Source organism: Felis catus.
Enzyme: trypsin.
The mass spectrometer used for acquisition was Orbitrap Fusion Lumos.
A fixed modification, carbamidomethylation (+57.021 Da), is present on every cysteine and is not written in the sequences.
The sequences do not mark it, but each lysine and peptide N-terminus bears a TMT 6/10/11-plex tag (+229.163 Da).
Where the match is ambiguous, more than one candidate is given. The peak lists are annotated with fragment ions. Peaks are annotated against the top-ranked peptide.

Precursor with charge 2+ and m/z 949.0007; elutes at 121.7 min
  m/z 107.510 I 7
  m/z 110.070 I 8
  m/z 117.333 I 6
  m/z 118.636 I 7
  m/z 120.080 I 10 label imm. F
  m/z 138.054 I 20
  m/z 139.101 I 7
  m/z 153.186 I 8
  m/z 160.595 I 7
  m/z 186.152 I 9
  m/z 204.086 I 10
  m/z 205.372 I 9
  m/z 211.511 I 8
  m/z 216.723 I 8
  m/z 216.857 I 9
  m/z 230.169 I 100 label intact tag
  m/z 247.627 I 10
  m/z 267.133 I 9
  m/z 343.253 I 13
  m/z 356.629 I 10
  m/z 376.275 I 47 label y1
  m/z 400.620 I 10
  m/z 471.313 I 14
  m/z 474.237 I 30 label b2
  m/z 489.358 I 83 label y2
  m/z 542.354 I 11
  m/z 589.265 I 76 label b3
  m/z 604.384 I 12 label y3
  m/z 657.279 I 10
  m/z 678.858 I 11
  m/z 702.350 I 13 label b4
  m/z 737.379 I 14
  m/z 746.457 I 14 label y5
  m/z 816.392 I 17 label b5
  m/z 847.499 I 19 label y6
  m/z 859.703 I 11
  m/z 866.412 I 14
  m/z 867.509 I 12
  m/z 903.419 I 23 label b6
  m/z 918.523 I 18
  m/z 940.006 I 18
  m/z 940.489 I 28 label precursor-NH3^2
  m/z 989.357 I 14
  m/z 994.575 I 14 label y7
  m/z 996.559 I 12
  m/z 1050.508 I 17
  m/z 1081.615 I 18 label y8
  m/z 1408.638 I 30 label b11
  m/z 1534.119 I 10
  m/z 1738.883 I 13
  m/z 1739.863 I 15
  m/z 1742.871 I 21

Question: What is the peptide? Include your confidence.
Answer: {"EDDLNSFTAADLK": "secure, 99%"}

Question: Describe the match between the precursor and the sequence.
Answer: The deviation from the calculated m/z of 949.0014 is -0.7 ppm.

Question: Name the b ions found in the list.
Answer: b2, b3, b4, b5, b6 and b11.

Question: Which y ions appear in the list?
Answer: y1, y2, y3, y5, y6, y7 and y8.